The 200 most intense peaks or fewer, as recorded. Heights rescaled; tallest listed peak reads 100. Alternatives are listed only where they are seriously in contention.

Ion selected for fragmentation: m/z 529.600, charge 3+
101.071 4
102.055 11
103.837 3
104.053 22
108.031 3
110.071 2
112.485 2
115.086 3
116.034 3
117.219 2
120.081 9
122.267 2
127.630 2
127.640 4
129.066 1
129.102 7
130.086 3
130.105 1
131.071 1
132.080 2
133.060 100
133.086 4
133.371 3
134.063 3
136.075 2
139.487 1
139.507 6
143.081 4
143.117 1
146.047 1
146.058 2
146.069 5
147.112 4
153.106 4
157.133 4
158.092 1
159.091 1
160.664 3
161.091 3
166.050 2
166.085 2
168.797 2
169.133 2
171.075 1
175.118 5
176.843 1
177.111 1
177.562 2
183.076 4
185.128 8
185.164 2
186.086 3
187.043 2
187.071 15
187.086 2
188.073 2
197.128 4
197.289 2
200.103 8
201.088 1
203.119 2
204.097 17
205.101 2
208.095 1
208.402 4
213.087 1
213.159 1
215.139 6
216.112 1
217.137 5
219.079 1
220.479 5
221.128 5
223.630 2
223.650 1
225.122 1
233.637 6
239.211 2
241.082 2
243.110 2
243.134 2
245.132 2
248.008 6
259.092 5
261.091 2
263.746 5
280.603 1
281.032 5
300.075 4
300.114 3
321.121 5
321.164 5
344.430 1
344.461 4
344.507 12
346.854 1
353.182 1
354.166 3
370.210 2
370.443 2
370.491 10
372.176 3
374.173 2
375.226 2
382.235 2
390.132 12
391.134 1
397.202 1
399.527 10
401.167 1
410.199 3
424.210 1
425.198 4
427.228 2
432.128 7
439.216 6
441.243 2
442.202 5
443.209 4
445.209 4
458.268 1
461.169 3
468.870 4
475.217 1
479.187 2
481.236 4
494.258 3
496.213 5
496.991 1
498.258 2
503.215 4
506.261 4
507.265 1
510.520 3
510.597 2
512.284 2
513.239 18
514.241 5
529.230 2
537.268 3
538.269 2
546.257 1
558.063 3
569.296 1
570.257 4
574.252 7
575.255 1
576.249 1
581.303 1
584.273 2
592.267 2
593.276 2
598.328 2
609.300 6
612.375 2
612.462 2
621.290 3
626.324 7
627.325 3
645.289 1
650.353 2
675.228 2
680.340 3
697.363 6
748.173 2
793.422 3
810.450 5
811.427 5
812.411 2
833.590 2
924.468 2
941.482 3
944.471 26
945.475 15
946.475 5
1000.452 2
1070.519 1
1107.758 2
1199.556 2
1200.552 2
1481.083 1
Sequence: AQQNAIALMEEIAAN 99%
Monoisotopic mass: 1585.7770 Da | Intensity explained: 41% | Precursor neutral mass: 1585.778 Da | Order not shown by the fragments: A1-Q2, Q3-N4, I12-A13
Assignments: 133.06 is y1+ | 204.10 is y2+ | 200.10 is b2+ | 442.20 is b4+ | 513.24 is b5+ | 626.32 is b6+ | 697.36 is b7+ | 810.45 is b8+ | 941.48 is b9+ | 1070.52 is b10+ | 1199.56 is b11+ | 116.03 is y1-NH3+ | 186.09 is y2-H2O+ | 187.07 is y2-NH3+ | 370.21 is y4-H2O+ | 183.08 is b2-NH3+ | 496.21 is b5-NH3+ | 609.30 is b6-NH3+ | 680.34 is b7-NH3+ | 793.42 is b8-NH3+ | 598.33 is a6+ | 354.17 is internal EEI-H2O | 372.18 is internal EEI | 374.17 is internal LME | 390.13 is internal MEE | 427.23 is internal QNAI | 443.21 is internal EEIA | 445.21 is internal ALME | 503.22 is internal LMEE | 101.07 is imm Q | 102.06 is imm E | 104.05 is imm M | 134.06 is y1+ M+1 | 188.07 is y2-NH3+ M+1 | 205.10 is y2+ M+1 | 391.13 is internal MEE M+1 | 514.24 is b5+ M+1 | 627.33 is b6+ M+1 | 1200.55 is b11+ M+1

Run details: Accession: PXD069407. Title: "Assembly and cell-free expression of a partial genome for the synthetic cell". Enzyme: trypsin. MS used: Q Exactive.